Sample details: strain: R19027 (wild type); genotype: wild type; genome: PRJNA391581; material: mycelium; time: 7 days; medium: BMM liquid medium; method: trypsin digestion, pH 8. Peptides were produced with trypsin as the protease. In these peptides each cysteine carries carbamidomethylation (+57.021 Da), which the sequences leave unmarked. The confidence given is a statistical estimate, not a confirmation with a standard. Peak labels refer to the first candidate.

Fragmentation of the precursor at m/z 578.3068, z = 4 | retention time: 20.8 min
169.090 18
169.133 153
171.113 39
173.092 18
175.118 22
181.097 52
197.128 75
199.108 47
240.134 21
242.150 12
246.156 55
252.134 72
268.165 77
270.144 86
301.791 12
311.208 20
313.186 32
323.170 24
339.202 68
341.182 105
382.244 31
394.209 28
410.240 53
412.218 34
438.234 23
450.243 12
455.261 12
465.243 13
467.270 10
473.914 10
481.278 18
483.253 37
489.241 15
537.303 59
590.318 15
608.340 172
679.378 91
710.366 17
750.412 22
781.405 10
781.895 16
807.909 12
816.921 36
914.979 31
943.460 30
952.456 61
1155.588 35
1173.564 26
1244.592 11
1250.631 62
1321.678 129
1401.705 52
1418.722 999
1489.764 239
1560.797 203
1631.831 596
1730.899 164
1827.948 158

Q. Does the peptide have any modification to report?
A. No modifications to list.

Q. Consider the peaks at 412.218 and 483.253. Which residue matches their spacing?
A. The spacing of 71.035 matches alanine (A), whose residue mass is 71.037.

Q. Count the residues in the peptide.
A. Length: 25 residues.

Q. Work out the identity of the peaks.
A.
- 169.133: int(PV-CO)
- 171.113: int(VA)
- 173.092: int(TA)
- 175.118: y1
- 181.097: int(PT-H2O)
- 197.128: int(PV)
- 199.108: int(PT)
- 240.134: b3
- 242.150: int(VAA)
- 246.156: y2
- 252.134: int(APT-H2O)
- 268.165: int(APV)
- 270.144: int(APT)
- 313.186: a4
- 323.170: b4-H2O
- 339.202: int(AAPV)
- 341.182: b4
- 394.209: b5-H2O
- 410.240: int(PVAAA)
- 412.218: b5
- 438.234: int(PTAAP)
- 455.261: a6
- 465.243: b6-H2O
- 467.270: int(PAAAR)
- 483.253: b6
- 489.241: y4
- 537.303: int(PTAAPV)
- 679.378: b8
- 750.412: b9
- 807.909: y17-NH3²⁺
- 952.456: y9
- 1250.631: y12
- 1321.678: y13
- 1401.705: y14-NH3
- 1418.722: y14
- 1489.764: y15
- 1560.797: y16
- 1631.831: y17
- 1730.899: y18
- 1827.948: y19

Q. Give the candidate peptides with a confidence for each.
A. AAPTAAPVAAAPAAARPAASHNEAR
Match probability: 99%
Runners-up: none

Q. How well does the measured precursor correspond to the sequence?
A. That is an error of -0.3 ppm, since the calculated m/z is 578.3070.